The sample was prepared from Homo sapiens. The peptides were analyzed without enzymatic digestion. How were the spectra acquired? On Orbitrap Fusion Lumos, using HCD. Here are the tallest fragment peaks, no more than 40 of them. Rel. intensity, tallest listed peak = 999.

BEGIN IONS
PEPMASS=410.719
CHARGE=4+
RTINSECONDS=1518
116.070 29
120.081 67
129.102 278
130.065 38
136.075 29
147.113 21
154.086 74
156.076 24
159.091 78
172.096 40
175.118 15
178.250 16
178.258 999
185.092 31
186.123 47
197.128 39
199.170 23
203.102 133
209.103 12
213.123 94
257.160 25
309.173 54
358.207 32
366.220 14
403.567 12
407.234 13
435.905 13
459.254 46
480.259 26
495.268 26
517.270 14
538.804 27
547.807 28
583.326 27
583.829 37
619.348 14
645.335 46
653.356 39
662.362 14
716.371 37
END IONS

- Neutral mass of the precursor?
  1638.847 Da, where the mass equals 4 times (m/z − 1.00728).

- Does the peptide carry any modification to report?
  No, nothing to report.

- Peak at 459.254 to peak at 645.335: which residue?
  Measured gap 186.081 versus residue mass 186.079: a match to tryptophan (W).

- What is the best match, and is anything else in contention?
  AGKTTWAIKHAASNPS [0.99]

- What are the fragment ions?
  m/z 203.102: y2
m/z 257.160: b3
m/z 358.207: b4
m/z 459.254: b5
m/z 645.335: b6
m/z 716.371: b7
m/z 547.807: b10^2+
m/z 583.326: b11^2+
m/z 662.362: b13^2+
m/z 185.092: y2-18
m/z 120.081: b3-18^2+
m/z 538.804: b10-18^2+
m/z 653.356: b13-18^2+
m/z 159.091: immonium W
m/z 583.829: b11^2+ isotope

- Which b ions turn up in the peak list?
  b3, b4, b5, b6, b7, b10, b11 and b13.